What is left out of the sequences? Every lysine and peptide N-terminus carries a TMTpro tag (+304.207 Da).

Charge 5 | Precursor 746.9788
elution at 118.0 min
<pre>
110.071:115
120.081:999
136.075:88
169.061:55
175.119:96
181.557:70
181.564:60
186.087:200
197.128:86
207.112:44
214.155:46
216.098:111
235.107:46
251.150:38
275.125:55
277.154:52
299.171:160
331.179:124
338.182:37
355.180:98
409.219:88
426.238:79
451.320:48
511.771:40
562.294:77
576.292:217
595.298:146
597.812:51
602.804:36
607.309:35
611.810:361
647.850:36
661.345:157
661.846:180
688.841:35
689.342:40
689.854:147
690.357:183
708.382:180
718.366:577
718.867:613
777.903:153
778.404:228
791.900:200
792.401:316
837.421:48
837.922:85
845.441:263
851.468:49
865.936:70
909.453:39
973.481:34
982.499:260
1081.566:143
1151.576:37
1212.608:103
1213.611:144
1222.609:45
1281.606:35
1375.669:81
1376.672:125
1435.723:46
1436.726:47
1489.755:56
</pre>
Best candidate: FRQDGNEAVGGFFSQIGQLYMVHHLWAYR - 0.99
Mods: only the fixed ones; Molecular formula: C166[13C]7H249N45[15N]2O44S; Calculated monoisotopic mass: 3729.8588 Da; Mass error: -0.3 ppm; Intensity explained: 83%; Cleavages seen: 19 of 28; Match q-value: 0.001; Source protein: Protein NipSnap homolog 2 (NIPSNAP2, O75323); Position in protein: 212-240; Taxon: Homo sapiens; Precursor neutral mass: 3729.858 Da; Residues the ladder does not order: F1-D4, G5-N6, F13-I16, G17-L19
Annotation: H immonium = 110.071, F immonium = 120.081, Y immonium = 136.075, y(1) = 175.119, internal GQ = 186.087, internal FS-CO = 207.112, internal SQ = 216.098, internal FS = 235.107, internal HL = 251.150, internal HH = 275.125, internal LY = 277.154, internal QIG = 299.171, y(2) = 338.182, y(3) = 409.219, b(4)(2+) = 426.238, b(6)(2+) = 511.771, b(7)(2+) = 576.292, y(4) = 595.298, b(8)-H2O(2+) = 602.804, b(8)(2+) = 611.810, b(9)(2+) = 661.345, b(9)(2+) iso1 = 661.846, b(10)(2+) = 689.854, b(10)(2+) iso1 = 690.357, y(5) = 708.382, b(11)(2+) = 718.366, b(11)(2+) iso1 = 718.867, b(12)(2+) = 791.900, b(12)(2+) iso1 = 792.401, y(13)(2+) = 837.421, y(13)(2+) iso1 = 837.922, y(6) = 845.441, b(4) = 851.468, y(7) = 982.499, y(8) = 1081.566, b(7) = 1151.576, y(9) = 1212.608, y(9) iso1 = 1213.611, b(8) = 1222.609, y(10) = 1375.669, y(10) iso1 = 1376.672, b(11) = 1435.723, b(11) iso1 = 1436.726

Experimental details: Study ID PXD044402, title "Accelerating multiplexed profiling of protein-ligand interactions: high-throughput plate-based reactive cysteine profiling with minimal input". Sampled organism(s): Homo sapiens. Recorded for this sample: strain: HEK293T; material: cell lysate; extract: DBIA-labelled cysteine peptides, streptavidin enrichment. The digest was prepared with trypsin. Tandem mass spectra were obtained on Orbitrap Eclipse by means of HCD fragmentation.